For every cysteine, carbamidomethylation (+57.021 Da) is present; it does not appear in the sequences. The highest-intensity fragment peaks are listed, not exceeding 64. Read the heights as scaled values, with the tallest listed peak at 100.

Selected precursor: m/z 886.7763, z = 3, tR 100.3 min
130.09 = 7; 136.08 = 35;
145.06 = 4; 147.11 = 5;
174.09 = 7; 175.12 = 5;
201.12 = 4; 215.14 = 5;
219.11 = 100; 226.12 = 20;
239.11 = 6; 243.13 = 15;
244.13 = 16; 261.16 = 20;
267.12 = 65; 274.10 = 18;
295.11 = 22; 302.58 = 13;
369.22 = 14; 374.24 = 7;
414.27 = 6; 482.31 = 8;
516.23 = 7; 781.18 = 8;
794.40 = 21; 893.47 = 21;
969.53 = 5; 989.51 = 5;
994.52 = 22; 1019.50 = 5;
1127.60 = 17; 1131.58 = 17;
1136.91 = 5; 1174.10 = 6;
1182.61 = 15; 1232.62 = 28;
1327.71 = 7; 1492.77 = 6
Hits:
1) YMSGELELDKFITHTVGFSEINK 99%
Modified residues: none
Explained intensity: 63%
Backbone bonds with an ion: 11 of 22
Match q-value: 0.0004
Source protein: Alcohol dehydrogenase 1 (KK1_009135, A0A151TSB7)
Position in protein: 357-379
Neutral mass: 2657.307 Da
Order not shown by the fragments: Y1-M2, S3-L6, E7-K10, F11-I12, G17-E20
Assignments:
147.11: y1
261.16: y2
374.24: y3
794.40: y7
893.47: y8
994.52: y9
1131.58: y10
1232.62: y11
1492.77: y13
989.51: y17^2
1182.61: y21^2
295.11: b2
130.09: y1-NH3
244.13: y2-NH3
1327.71: y12-H2O
1174.10: y21-NH3^2
267.12: a2
145.06: int. SG
201.12: int. TV
215.14: int. IT
239.11: int. TH
243.13: int. EL
274.10: int. SGE
136.08: imm. Y

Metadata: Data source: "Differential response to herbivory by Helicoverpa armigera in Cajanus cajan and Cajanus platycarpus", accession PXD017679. Organism: Cajanus cajan. Sample details: material: leaf. For digestion, trypsin was used. The mass spectrometer used for acquisition was Q Exactive HF.